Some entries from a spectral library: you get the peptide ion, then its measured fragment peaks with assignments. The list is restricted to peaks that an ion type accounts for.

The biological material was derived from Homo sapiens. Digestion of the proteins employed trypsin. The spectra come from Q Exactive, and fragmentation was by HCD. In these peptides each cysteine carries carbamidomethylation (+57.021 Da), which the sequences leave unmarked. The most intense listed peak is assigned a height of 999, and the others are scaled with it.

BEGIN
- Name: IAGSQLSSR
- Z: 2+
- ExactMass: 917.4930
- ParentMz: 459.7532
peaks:
84.045 | 151 "immonium Q-NH3"
86.097 | 999 "immonium L/I"
101.071 | 68 "immonium Q"
112.087 | 78 "immonium R-NH3"
157.133 | 154 "a2"
158.092 | 56 "y1-NH3"
175.119 | 228 "y1"
185.127 | 65 "b2"
349.182 | 39 "y3"
734.376 | 131 "y7"
805.418 | 83 "y8"
END
Conf.: 98%

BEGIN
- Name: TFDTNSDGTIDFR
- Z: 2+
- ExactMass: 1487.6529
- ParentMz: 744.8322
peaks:
112.087 | 90 "immonium R-NH3"
120.081 | 596 "immonium F"
158.091 | 104 "y1-NH3"
175.119 | 482 "y1"
221.128 | 926 "a2"
249.123 | 229 "b2"
322.186 | 999 "y2"
364.148 | 123 "b3"
708.362 | 303 "y6"
823.383 | 143 "y7"
910.420 | 89 "y8"
1024.466 | 138 "y9"
1125.501 | 124 "y10"
1240.522 | 182 "y11"
END
Conf.: 99%